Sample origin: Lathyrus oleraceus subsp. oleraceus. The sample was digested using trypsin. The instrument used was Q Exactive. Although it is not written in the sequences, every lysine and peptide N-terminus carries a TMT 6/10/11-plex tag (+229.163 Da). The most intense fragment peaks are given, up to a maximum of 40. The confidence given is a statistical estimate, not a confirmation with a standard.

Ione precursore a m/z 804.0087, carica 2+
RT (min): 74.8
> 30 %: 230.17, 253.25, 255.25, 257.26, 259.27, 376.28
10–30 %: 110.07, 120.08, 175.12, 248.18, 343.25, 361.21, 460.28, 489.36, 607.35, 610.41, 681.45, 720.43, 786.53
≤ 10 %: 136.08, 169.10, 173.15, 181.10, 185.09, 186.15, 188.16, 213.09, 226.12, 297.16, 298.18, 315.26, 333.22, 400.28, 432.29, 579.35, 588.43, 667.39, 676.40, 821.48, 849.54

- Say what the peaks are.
  376.28 = y1 +K, 489.36 = y2 +I, 588.43 = y3 +V, 786.53 = y5 +PT, 361.21 = b1 +M, 460.28 = b2 +V, 607.35 = b3 +F, 720.43 = b4 +L, 821.48 = b5 +T, 333.22 = a1, 432.29 = a2, 579.35 = a3, 298.18 = PTV internal, 120.08 = F immonium, 230.17 = whole tag

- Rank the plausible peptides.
  1) MVFLTPTVIK [0.99]
Probable co-eluting peptide: LPLGAPALM(+15.99)MSPQAVSPGLVRPDLLHER (4+), giving 175.12 = y1, 610.41 = b4, 667.39 = y5, 681.45 = b5, 849.54 = b7